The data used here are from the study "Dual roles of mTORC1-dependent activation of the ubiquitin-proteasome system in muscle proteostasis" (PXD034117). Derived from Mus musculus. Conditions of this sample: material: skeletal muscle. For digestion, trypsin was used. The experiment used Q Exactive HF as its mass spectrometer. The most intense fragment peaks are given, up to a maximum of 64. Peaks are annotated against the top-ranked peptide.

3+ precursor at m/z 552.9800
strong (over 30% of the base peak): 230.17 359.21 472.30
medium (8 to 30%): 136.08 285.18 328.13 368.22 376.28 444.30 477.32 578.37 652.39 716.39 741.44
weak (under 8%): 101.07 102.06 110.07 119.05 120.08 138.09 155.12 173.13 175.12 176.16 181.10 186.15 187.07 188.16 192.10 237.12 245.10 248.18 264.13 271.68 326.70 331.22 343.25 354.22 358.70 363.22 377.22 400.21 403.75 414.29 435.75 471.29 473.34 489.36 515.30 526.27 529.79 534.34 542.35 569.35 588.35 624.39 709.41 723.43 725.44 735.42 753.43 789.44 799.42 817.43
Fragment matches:
376.28: y1 +K[TMT6plex]
477.32: y2 +T
578.37: y3 +T
741.44: y4 +Y
359.21: b1 +[TMT6plex]-E
472.30: b2 +I
569.35: b3 +P
716.39: b4 +M[Oxidation]
817.43: b5 +T
723.43: y4-H2O
652.39: b4-CH4SO
753.43: b5-CH4SO
799.42: b5-H2O
331.22: a1
444.30: a2
789.44: a5
245.10: int(PM[Oxidation])
102.06: immonium E
136.08: immonium Y
230.17: whole tag
Call: [TMT6plex]-EIPM[Oxidation]TVYTTK[TMT6plex] (0.90)
PTMs: a TMT 6/10/11-plex tag on the N-terminus, oxidation on M4 and a TMT 6/10/11-plex tag on K10
Molecular formula: C69[13C]8H127N13[15N]2O22S
Monoisotopic mass: 1655.9210 Da
Precursor mass error: -1.7 ppm
Cleavages seen: 9 of 9
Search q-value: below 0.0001
Protein: Periostin (Postn, Q62009)
Location: 665-674
Observed mass: 1655.918 Da
Stretches of unproven order: none